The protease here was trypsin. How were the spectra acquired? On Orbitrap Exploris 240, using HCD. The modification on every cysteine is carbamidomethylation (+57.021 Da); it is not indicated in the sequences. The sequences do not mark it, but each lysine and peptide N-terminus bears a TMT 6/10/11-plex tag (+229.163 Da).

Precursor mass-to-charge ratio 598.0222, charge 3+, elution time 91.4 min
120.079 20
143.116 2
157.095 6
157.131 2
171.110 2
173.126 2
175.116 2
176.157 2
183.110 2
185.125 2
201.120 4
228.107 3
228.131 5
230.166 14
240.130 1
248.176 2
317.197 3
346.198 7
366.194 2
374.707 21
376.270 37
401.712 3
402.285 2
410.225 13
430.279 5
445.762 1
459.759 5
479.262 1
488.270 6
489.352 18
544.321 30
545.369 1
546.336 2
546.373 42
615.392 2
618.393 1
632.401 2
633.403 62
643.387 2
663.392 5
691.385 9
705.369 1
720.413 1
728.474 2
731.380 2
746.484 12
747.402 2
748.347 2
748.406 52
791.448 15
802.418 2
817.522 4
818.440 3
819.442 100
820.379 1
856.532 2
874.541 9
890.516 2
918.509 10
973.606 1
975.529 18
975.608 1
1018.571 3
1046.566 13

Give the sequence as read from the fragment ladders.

The precursor, m/z 598.0222 with charge state 3+, has neutral mass 1791.045 Da.

y ions: C-terminus first, starting mass water plus a proton (19.018):
y1 376.270: +357.252 = K(+229.16)
y2 489.352: +113.082 = L/I
y3 546.373: +57.021 = G
y4 633.403: +87.030 = S
y5 746.484: +113.081 = L/I
y6 817.522: +71.038 = A
y7 874.541: +57.019 = G
y8 973.606: +99.065 = V
Between the last y ion and the whole peptide (MH+): 818.45 = an open gap

Reading the b ions from the N-terminus, with a proton (1.007) as the start:
b1 317.197: +316.190 = S with the terminal +229.16
b2 430.279: +113.082 = L/I
b3 544.321: +114.042 = N
b4 691.385: +147.064 = F
b5 748.406: +57.021 = G
b6 819.442: +71.036 = A
b7 918.509: +99.067 = V
b8 975.529: +57.020 = G
b9 1046.566: +71.037 = A

Peptide matched to the spectrum: SLNFGAVGALSGIK, computed mass 1791.066 Da. Note that the steps do not separate L from I.

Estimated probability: 99%
Peak identities:
376.270,y1
489.352,y2
546.373,y3
633.403,y4
746.484,y5
817.522,y6
874.541,y7
973.606,y8
317.197,b1
430.279,b2
544.321,b3
691.385,b4
748.406,b5
819.442,b6
918.509,b7
975.529,b8
1046.566,b9
615.392,y4-H2O
728.474,y5-H2O
856.532,y7-H2O
731.380,b5-NH3
802.418,b6-NH3
402.285,a2
663.392,a4
720.413,a5
791.448,a6
890.516,a7
1018.571,a9
143.116,int AV-CO
157.095,int VG
157.131,int AL-CO
171.110,int AV
173.126,int LS-CO
183.110,int LS-H2O
185.125,int AL
201.120,int LS
228.131,int LN
120.079,F immonium
230.166,intact tag